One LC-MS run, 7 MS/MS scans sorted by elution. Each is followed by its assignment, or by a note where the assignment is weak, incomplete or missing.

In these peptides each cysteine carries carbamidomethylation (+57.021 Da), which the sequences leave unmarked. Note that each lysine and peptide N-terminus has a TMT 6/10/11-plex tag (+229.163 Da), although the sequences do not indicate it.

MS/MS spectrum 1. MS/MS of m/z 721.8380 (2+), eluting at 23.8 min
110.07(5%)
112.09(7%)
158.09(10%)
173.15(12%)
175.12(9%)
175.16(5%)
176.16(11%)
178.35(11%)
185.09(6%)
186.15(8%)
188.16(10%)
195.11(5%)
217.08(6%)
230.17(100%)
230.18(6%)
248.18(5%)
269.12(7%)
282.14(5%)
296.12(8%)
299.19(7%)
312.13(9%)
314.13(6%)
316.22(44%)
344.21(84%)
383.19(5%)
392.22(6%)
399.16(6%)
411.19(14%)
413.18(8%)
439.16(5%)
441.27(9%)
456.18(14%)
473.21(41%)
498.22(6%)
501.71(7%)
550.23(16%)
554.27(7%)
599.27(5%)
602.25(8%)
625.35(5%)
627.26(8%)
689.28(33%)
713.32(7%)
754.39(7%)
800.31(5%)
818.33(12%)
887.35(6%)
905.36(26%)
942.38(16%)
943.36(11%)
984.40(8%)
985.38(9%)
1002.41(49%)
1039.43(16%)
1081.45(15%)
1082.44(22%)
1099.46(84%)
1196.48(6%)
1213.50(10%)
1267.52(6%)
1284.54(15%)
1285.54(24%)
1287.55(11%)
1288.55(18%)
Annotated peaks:
| m/z | ion |
|---|---|
| 175.12 | y1 |
| 473.21 | y5 |
| 602.25 | y6 |
| 689.28 | y7 |
| 818.33 | y8 |
| 905.36 | y9 |
| 1002.41 | y10 |
| 501.71 | y10(2+) |
| 1099.46 | y11 |
| 550.23 | y11(2+) |
| 344.21 | b1 |
| 441.27 | b2 |
| 625.35 | b4 |
| 754.39 | b5 |
| 158.09 | y1-17 |
| 312.13 | y3-17 |
| 399.16 | y4-17 |
| 456.18 | y5-17 |
| 800.31 | y8-18 |
| 887.35 | y9-18 |
| 984.40 | y10-18 |
| 985.38 | y10-17 |
| 1081.45 | y11-18 |
| 1082.44 | y11-17 |
| 316.22 | a1 |
| 713.32 | parent-17(2+) |
| 185.09 | internal PS |
| 195.11 | internal PP |
| 217.08 | internal SE |
| 282.14 | internal PPS |
| 296.12 | internal PSE-18 |
| 314.13 | internal PSE |
| 411.19 | internal PPSE |
| 498.22 | internal PPSES |
| 627.26 | internal PPSESE |
| 112.09 | imm R-17 |
| 230.17 | cleaved tag |
Peptide: NPPSESEGSD[-18.0106]GR
Assignment confidence: good, 85%
Modified residues: dehydration on D10
Formula: C55[13C]4H92N17[15N]O24
Calculated monoisotopic mass: 1441.6636 Da
Matched intensity: 74%
Bond coverage: 8 of 11

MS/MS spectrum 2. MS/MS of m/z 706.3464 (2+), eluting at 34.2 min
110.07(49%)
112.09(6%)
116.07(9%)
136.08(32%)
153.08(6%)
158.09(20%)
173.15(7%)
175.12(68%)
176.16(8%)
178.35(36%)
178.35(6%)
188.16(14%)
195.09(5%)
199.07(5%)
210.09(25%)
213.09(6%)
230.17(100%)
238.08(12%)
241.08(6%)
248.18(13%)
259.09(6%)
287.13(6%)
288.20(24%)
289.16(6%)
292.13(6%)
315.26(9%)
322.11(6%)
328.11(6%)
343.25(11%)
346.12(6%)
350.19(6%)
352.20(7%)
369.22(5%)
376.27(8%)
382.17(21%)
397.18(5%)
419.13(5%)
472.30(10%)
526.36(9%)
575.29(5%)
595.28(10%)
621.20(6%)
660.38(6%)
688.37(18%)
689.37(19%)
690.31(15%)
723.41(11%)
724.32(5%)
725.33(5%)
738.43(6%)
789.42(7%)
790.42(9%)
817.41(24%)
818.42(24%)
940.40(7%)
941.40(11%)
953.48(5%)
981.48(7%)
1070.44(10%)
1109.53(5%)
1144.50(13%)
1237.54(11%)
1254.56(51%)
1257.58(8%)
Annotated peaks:
| m/z | ion |
|---|---|
| 175.12 | y1 |
| 595.28 | y4 |
| 724.32 | y5 |
| 940.40 | y7 |
| 343.25 | b1 |
| 472.30 | b2 |
| 688.37 | b4 |
| 817.41 | b5 |
| 158.09 | y1-17 |
| 287.13 | y2-17 |
| 315.26 | a1 |
| 660.38 | a4 |
| 789.42 | a5 |
| 328.11 | internal ESE-18 |
| 346.12 | internal ESE |
| 112.09 | imm R-17 |
| 136.08 | imm Y |
| 230.17 | cleaved tag |
| 818.42 | b5 M+1 |
Peptide: LESEEYQER
Assignment confidence: firm, 98%
Modified residues: only the fixed ones
Formula: C57[13C]4H95N14[15N]O23
Calculated monoisotopic mass: 1410.6830 Da
Matched intensity: 42%
Bond coverage: 5 of 8

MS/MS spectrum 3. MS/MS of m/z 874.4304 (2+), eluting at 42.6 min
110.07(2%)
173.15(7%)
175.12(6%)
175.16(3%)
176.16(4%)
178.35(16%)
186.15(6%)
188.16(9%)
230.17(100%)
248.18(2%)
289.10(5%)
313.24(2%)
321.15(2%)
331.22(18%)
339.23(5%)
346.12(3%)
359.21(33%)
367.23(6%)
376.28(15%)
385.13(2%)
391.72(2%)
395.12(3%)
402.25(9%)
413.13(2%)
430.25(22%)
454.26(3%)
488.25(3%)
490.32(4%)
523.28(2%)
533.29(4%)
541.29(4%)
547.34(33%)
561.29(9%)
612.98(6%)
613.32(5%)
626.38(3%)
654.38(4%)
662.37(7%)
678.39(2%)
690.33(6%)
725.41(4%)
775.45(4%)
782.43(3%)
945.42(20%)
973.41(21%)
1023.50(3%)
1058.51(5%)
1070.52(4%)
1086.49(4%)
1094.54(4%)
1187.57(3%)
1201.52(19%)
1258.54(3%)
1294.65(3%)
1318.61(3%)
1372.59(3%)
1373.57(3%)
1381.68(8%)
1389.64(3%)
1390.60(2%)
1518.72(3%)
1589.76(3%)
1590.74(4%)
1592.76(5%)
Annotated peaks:
| m/z | ion |
|---|---|
| 376.28 | y1 |
| 490.32 | y2 |
| 547.34 | y3 |
| 662.37 | y4 |
| 775.45 | y5 |
| 1187.57 | y9 |
| 1318.61 | y10 |
| 1389.64 | y11 |
| 359.21 | b1 |
| 430.25 | b2 |
| 561.29 | b3 |
| 690.33 | b4 |
| 973.41 | b7 |
| 1086.49 | b8 |
| 1201.52 | b9 |
| 1258.54 | b10 |
| 1372.59 | b11 |
| 331.22 | a1 |
| 402.25 | a2 |
| 533.29 | a3 |
| 945.42 | a7 |
| 1058.51 | a8 |
| 413.13 | internal ED[-18.0106]GE |
| 230.17 | cleaved tag |
Peptide: EAMED[-18.0106]GEIDGNK
Assignment confidence: fair, 80%
Could also be: EAMEDGE[-18.0106]IDGNK [speculative, 5%]

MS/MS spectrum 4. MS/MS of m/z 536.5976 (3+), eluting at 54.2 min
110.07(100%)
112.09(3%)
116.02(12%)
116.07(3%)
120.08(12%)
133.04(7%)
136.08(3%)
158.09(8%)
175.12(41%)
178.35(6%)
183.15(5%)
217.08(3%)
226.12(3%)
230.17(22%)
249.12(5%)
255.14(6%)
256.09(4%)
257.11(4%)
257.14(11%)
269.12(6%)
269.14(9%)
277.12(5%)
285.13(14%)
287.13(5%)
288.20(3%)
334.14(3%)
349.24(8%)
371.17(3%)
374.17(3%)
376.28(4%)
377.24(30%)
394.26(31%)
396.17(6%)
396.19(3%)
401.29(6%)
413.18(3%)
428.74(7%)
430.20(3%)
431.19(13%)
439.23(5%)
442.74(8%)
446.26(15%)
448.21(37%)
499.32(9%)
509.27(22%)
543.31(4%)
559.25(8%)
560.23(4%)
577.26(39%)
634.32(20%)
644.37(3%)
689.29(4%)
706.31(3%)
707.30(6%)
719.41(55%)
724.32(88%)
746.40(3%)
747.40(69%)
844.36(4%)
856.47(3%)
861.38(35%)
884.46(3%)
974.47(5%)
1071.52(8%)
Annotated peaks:
| m/z | ion |
|---|---|
| 175.12 | y1 |
| 448.21 | y4 |
| 577.26 | y5 |
| 724.32 | y6 |
| 861.38 | y7 |
| 431.19 | y7(2+) |
| 974.47 | y8 |
| 1071.52 | y9 |
| 377.24 | b1 |
| 634.32 | b3 |
| 747.40 | b4 |
| 884.46 | b5 |
| 442.74 | b5(2+) |
| 158.09 | y1-17 |
| 287.13 | y2-17 |
| 374.17 | y3-17 |
| 430.20 | y4-18 |
| 559.25 | y5-18 |
| 560.23 | y5-17 |
| 706.31 | y6-18 |
| 707.30 | y6-17 |
| 844.36 | y7-17 |
| 349.24 | a1 |
| 509.27 | a2 |
| 719.41 | a4 |
| 856.47 | a5 |
| 217.08 | internal SE |
| 249.12 | internal FE-28 |
| 257.14 | internal HF-28 |
| 277.12 | internal FE |
| 285.13 | internal HF |
| 334.14 | internal FEG |
| 371.17 | internal CPL |
| 110.07 | imm H |
| 112.09 | imm R-17 |
| 120.08 | imm F |
| 133.04 | imm C(cam) |
| 230.17 | cleaved tag |
Peptide: FCPLHFEGSER
Assignment confidence: firm, 99%
Modified residues: only the fixed ones
Formula: C69[13C]4H107N18[15N]O20S
Calculated monoisotopic mass: 1606.7765 Da
Matched intensity: 81%
Bond coverage: 8 of 10

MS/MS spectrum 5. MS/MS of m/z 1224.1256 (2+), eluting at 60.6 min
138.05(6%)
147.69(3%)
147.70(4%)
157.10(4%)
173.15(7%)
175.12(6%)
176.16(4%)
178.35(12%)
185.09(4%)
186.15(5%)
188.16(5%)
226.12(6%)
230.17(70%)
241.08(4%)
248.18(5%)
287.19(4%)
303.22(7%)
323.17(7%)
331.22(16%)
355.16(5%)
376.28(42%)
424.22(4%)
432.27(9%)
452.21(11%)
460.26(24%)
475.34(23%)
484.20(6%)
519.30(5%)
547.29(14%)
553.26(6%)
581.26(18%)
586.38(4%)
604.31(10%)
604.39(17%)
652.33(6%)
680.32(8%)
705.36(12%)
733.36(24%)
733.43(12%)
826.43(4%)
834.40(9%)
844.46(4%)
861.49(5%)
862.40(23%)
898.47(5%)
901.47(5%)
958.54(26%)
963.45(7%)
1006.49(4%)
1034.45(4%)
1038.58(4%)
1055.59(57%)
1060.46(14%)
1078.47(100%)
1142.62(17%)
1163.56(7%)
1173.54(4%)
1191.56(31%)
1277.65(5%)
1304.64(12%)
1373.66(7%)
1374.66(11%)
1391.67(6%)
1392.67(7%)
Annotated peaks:
| m/z | ion |
|---|---|
| 376.28 | y1 |
| 475.34 | y2 |
| 604.39 | y3 |
| 733.43 | y4 |
| 861.49 | y5 |
| 958.54 | y6 |
| 1055.59 | y7 |
| 1142.62 | y8 |
| 331.22 | b1 |
| 460.26 | b2 |
| 547.29 | b3 |
| 604.31 | b4 |
| 733.36 | b5 |
| 862.40 | b6 |
| 963.45 | b7 |
| 1078.47 | b8 |
| 1191.56 | b9 |
| 1304.64 | b10 |
| 1391.67 | b11 |
| 586.38 | y3-18 |
| 844.46 | y5-17 |
| 1060.46 | b8-18 |
| 1173.54 | b9-18 |
| 1373.66 | b11-18 |
| 303.22 | a1 |
| 432.27 | a2 |
| 519.30 | a3 |
| 705.36 | a5 |
| 834.40 | a6 |
| 1163.56 | a9 |
| 157.10 | internal SP-28 |
| 185.09 | internal SP |
| 226.12 | internal PQ |
| 323.17 | internal PPQ |
| 355.16 | internal PQE |
| 452.21 | internal PPQE |
| 484.20 | internal PQEE |
| 581.26 | internal PPQEE |
| 680.32 | internal PPQEEV |
| 230.17 | cleaved tag |
| 1374.66 | b11-18 M+1 |
| 1392.67 | b11 M+1 |
Peptide: TESGEETDLISPPQEEVK isolated at M+1
Assignment confidence: good, 90%
Modified residues: only the fixed ones
Formula: C99[13C]8H174N22[15N]2O40
Calculated monoisotopic mass: 2445.2528 Da
Matched intensity: 86%
Bond coverage: 17 of 17

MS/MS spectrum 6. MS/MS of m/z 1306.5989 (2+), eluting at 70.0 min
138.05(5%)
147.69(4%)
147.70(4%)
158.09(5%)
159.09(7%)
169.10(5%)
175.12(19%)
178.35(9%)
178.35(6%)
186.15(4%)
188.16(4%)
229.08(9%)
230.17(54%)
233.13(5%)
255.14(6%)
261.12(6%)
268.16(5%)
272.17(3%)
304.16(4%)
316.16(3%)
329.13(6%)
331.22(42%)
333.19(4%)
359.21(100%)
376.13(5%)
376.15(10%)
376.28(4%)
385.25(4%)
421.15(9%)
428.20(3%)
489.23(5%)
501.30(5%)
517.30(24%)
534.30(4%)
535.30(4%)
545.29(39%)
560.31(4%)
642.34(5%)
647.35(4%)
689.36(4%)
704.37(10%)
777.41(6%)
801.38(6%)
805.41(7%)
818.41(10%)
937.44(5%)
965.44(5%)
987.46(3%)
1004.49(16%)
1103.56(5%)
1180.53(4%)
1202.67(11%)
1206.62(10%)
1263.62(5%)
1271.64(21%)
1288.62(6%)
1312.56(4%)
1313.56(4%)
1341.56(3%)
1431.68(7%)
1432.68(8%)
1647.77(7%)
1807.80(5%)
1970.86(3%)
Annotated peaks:
| m/z | ion |
|---|---|
| 175.12 | y1 |
| 333.19 | y3 |
| 560.31 | y6 |
| 647.35 | y7 |
| 704.37 | y8 |
| 818.41 | y9 |
| 1004.49 | y10 |
| 1103.56 | y11 |
| 1271.64 | y13 |
| 1431.68 | y14 |
| 359.21 | b1 |
| 545.29 | b2 |
| 642.34 | b3 |
| 805.41 | b4 |
| 965.44 | b5 |
| 1180.53 | b7 |
| 158.09 | y1-17 |
| 316.16 | y3-17 |
| 801.38 | y9-17 |
| 987.46 | y10-17 |
| 331.22 | a1 |
| 517.30 | a2 |
| 777.41 | a4 |
| 937.44 | a5 |
| 169.10 | internal PA |
| 233.13 | internal PY-28 |
| 261.12 | internal PY |
| 268.16 | internal PAV |
| 329.13 | internal CPA |
| 376.13 | internal CSQ |
| 421.15 | internal PYC |
| 428.20 | internal CPAV |
| 159.09 | imm W |
| 230.17 | cleaved tag |
| 1432.68 | y14 M+1 |
Peptide: EWPYCSQCPAVWNGSGAVSAR isolated at M+1
Assignment confidence: tentative, 55%
Could also be: EWPYCSQ[+0.9840]CPAVWNGSGAVSAR [speculative, 35%]

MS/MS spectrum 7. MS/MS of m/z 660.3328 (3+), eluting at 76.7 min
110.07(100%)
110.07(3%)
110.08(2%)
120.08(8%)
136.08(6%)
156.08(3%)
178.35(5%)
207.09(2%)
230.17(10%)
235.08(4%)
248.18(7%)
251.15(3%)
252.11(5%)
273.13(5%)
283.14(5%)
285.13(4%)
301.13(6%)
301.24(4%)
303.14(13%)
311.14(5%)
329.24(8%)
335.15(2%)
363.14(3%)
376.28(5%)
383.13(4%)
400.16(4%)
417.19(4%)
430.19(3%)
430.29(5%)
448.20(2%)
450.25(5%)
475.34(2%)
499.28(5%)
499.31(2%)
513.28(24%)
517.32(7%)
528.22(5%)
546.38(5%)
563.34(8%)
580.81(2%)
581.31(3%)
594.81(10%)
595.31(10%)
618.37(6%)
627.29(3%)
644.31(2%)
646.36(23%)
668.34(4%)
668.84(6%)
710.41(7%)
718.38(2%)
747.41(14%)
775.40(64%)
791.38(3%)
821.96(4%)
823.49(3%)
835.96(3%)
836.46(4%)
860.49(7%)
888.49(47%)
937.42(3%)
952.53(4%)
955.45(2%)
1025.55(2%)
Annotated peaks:
| m/z | ion |
|---|---|
| 303.14 | y2 |
| 417.19 | y3 |
| 644.31 | y5 |
| 791.38 | y6 |
| 329.24 | b1 |
| 430.29 | b2 |
| 517.32 | b3 |
| 646.36 | b4 |
| 775.40 | b5 |
| 888.49 | b6 |
| 1025.55 | b7 |
| 513.28 | b7(2+) |
| 594.81 | b8(2+) |
| 668.34 | b9(2+) |
| 285.13 | y2-18 |
| 400.16 | y3-17 |
| 528.22 | y4-17 |
| 627.29 | y5-17 |
| 937.42 | y7-17 |
| 499.31 | b3-18 |
| 301.24 | a1 |
| 618.37 | a4 |
| 747.41 | a5 |
| 860.49 | a6 |
| 251.15 | internal LH |
| 252.11 | internal NH |
| 273.13 | internal HY-28 |
| 283.14 | internal YF-28 |
| 301.13 | internal HY |
| 311.14 | internal YF |
| 448.20 | internal HYF |
| 110.07 | imm H |
| 120.08 | imm F |
| 136.08 | imm Y |
| 230.17 | cleaved tag |
| 595.31 | b8(2+) M+1 |
| 668.84 | b9(2+) M+1 |
Peptide: VTSEELHYFVQNHF
Assignment confidence: firm, 99%
Modified residues: only the fixed ones
Formula: C89[13C]4H132N21[15N]O26
Calculated monoisotopic mass: 1977.9788 Da
Matched intensity: 81%
Bond coverage: 11 of 13

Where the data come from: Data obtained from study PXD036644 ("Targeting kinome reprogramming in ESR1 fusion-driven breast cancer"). Species listed for the study: Homo sapiens and Mus musculus. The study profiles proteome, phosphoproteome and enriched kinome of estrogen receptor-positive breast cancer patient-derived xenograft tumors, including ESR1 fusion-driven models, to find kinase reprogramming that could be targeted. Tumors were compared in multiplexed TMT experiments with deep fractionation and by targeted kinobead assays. Enzymatic digestion was performed using trypsin. MS/MS on LTQ Orbitrap, fragmentation by HCD.